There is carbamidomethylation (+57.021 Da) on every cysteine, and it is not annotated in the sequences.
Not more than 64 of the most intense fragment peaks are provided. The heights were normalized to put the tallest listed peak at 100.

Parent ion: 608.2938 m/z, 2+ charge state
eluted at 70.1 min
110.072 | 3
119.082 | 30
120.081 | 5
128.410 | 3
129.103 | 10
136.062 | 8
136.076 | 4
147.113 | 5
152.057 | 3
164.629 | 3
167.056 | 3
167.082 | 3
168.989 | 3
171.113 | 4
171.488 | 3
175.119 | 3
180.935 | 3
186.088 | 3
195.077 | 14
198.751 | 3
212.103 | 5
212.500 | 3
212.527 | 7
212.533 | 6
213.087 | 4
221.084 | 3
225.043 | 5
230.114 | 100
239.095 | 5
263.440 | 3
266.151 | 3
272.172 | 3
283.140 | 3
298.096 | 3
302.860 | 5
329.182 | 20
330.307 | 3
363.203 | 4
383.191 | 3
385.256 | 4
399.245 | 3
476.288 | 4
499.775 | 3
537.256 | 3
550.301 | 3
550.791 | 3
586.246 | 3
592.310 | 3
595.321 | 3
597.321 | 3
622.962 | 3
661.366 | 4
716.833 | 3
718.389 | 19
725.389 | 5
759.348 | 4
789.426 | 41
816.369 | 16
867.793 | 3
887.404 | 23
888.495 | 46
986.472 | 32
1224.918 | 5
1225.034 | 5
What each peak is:
- 120.08: imm(F)
- 129.10: y1-18
- 147.11: y1
- 171.11: internal VA
- 186.09: internal GQ
- 212.10: b2-18
- 213.09: b2-17
- 230.11: b2
- 329.18: b3
- 363.20: y3-98
- 383.19: b4-17
- 476.29: y4-98
- 661.37: y6-98
- 718.39: y7-98
- 759.35: y6
- 789.43: y8-98
- 816.37: y7
- 887.40: y8
- 888.50: y9-98
- 986.47: y9
Interpretation: TQVAGGQLS(ph)FK [very high, 99%]
PTMs: phosphorylation on S9
Calculated mass: 1214.5697 Da
Mass error: +2.8 ppm
Share of listed intensity explained: 64%
Bonds covered: 5 of 10
Taxon: Homo sapiens

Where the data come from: Source organism: Homo sapiens. Proteins were digested with trypsin. Spectra were acquired by HCD fragmentation; the instrument was Q Exactive HF.